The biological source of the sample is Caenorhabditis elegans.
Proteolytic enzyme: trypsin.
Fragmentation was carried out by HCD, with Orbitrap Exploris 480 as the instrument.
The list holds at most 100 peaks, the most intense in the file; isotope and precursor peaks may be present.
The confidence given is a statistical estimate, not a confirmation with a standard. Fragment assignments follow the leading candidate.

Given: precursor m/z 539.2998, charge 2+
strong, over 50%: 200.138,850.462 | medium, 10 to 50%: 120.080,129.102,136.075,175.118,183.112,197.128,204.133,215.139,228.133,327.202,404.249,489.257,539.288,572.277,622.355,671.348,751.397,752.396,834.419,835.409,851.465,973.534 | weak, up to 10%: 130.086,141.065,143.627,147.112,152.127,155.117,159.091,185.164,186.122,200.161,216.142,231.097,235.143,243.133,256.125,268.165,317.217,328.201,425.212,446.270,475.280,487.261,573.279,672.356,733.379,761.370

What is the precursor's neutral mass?
Using (m/z − 1.00728) × 2, the mass is 1076.585 Da.

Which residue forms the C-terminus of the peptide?
Lysine [K].

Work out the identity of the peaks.
m/z 120.080: immonium F
m/z 129.102: y1-H2O+
m/z 130.086: y1-NH3+
m/z 147.112: y1+
m/z 186.122: y2-H2O+
m/z 200.138: a2+
m/z 204.133: y2+
m/z 228.133: b2+
m/z 317.217: y3+
m/z 327.202: b3+
m/z 404.249: y4+
m/z 475.280: y5+
m/z 622.355: y6+
m/z 733.379: y7-H2O+
m/z 751.397: y7+
m/z 752.396: y7+ isotope
m/z 761.370: b7+
m/z 850.462: y8+
m/z 851.465: y8+ isotope

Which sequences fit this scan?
{"NLVEFASLGK": "99%"}

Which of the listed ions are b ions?
b2, b3 and b7.

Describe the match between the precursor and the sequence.
We calculate m/z 539.3006, so the error is -1.4 ppm.

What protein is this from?
RNA helicase (C46F11.4, Q93382), residues 504 to 513.

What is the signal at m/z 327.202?
m/z 327.202 corresponds to b3+, i.e. the first 3 residues (NLV), charge 1+.